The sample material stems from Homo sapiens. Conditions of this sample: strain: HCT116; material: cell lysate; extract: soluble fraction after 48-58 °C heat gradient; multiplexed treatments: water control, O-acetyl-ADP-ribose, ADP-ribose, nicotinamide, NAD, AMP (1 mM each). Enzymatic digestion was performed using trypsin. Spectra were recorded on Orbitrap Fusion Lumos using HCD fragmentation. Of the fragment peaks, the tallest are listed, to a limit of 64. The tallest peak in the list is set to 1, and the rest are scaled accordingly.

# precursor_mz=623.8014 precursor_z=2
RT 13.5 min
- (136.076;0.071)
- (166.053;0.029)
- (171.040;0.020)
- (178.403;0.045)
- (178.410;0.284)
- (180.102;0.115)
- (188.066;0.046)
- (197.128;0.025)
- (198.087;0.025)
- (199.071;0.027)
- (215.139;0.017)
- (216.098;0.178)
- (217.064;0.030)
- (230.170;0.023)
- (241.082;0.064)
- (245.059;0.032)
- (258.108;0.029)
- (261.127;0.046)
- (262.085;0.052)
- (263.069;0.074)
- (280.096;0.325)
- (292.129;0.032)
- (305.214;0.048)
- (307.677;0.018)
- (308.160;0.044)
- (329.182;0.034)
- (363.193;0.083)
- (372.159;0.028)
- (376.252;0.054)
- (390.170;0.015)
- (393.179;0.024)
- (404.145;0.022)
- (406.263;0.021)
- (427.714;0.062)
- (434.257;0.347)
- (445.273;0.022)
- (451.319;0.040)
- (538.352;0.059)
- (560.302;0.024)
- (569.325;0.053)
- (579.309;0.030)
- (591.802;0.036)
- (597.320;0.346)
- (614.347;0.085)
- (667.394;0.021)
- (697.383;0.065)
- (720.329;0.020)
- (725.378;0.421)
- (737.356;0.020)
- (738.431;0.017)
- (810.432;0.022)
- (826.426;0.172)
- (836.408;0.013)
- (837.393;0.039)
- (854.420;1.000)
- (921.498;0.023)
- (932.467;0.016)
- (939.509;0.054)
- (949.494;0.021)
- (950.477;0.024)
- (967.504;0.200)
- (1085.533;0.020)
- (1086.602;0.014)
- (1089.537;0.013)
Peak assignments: 136.08 (imm Y), 216.10 (y2-CH4SO+), 258.11 (int(QE)), 261.13 (int(LM(+15.99))), 262.09 (y2-H2O+), 263.07 (y2-NH3+), 280.10 (y2+), 292.13 (int(YQ)), 305.21 (whole tag), 329.18 (y3-CH4SO+), 372.16 (int(ELM(+15.99)-H2O)), 390.17 (int(ELM(+15.99))), 393.18 (y3+), 406.26 (a1+), 434.26 (b1+), 569.33 (a2+), 579.31 (b2-H2O+), 591.80 (precursor-CH4SO++), 597.32 (b2+), 697.38 (a3+), 725.38 (b3+), 826.43 (a4+), 836.41 (b4-H2O+), 837.39 (b4-NH3+), 854.42 (b4+), 939.51 (a5+), 949.49 (b5-H2O+), 950.48 (b5-NH3+), 967.50 (b5+)
Suggested sequence: (+304.21)-EYQELM(+15.99)N
Estimated probability: 0.99
Mods: a TMTpro tag on the N-terminus and oxidation on M6 | Calculated monoisotopic mass: 1245.5872 Da | Mass error: +0.8 ppm | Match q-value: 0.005 | Cleavage: one end was not made by the enzyme | Stretches of unproven order: M6-N7